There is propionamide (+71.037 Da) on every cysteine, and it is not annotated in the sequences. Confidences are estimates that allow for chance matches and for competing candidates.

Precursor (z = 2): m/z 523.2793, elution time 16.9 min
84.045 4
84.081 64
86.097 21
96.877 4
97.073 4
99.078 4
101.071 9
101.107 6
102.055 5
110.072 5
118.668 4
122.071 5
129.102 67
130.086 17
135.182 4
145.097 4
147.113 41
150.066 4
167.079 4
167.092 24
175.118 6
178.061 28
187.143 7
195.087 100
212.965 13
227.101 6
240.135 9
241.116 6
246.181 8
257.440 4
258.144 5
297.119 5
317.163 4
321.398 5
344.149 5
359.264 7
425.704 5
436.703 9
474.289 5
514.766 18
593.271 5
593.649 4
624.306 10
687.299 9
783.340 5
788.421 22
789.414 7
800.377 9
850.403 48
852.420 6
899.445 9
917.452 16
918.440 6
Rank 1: KEAQDDLVK
Match confidence: 99%
Chemical formula: C44H76N12O17; Bond coverage: 6 of 8; Organism: Bos taurus; Precursor neutral mass: 1044.544 Da; Cleavage: one end was not made by the enzyme; Residues the ladder does not order: A3-D5
Peaks accounted for: 147.113 -> y1; 246.181 -> y2; 359.264 -> y3; 474.289 -> y4; 788.421 -> y7; 917.452 -> y8; 258.144 -> b2; 687.299 -> b6; 344.149 -> b6^2; 800.377 -> b7; 899.445 -> b8; 129.102 -> y1-18; 130.086 -> y1-17; 240.135 -> b2-18; 241.116 -> b2-17; 783.340 -> b7-17; 101.107 -> a1; 514.766 -> precursor-17^2; 84.045 -> imm(E-18); 84.081 -> imm(K-17); 86.097 -> imm(L/I); 101.071 -> imm(Q); 102.055 -> imm(E)

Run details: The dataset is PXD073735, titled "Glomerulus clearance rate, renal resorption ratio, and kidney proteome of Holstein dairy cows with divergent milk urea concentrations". Material from Bos taurus was analysed. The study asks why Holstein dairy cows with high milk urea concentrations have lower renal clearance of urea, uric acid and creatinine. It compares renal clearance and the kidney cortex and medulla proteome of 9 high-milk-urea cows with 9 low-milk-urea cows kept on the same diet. Conditions of this sample: strain: German Holstein; material: kidney cortex and medulla; medium: total mixed ration, 15% crude protein. The sample was digested using trypsin. For these measurements the instrument was Q Exactive HF.